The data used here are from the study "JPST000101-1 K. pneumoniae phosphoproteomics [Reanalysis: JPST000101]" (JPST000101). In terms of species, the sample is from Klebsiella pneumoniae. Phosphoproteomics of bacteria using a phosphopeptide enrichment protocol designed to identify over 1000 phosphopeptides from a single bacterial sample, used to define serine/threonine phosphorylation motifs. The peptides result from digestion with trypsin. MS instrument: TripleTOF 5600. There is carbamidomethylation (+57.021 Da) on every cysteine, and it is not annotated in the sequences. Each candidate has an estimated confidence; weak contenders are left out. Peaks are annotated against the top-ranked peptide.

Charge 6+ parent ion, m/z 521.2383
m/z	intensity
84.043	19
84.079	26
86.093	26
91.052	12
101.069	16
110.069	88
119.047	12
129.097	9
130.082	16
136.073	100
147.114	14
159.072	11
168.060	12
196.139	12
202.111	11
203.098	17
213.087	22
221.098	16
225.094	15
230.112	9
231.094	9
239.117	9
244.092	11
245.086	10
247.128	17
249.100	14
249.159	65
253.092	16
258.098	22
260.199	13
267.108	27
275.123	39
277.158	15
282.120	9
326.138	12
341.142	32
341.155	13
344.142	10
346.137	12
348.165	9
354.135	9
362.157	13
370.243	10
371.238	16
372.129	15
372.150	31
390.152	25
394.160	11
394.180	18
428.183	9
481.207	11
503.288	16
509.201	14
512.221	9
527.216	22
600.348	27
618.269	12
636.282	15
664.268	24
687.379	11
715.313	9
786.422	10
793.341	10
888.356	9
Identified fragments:
147.114 y1 +K
260.199 y2 +I
503.288 y4 +DQ
600.348 y5 +P
687.379 y6 +S
277.158 b2 +YL
249.159 a2
428.183 internal-SPDQ
527.216 internal-HHHD
Candidate: YLTEDASEHSHHHHHDHHEVSPDQIK
Certainty: low, 60%
Runners-up: none of these, low, 40%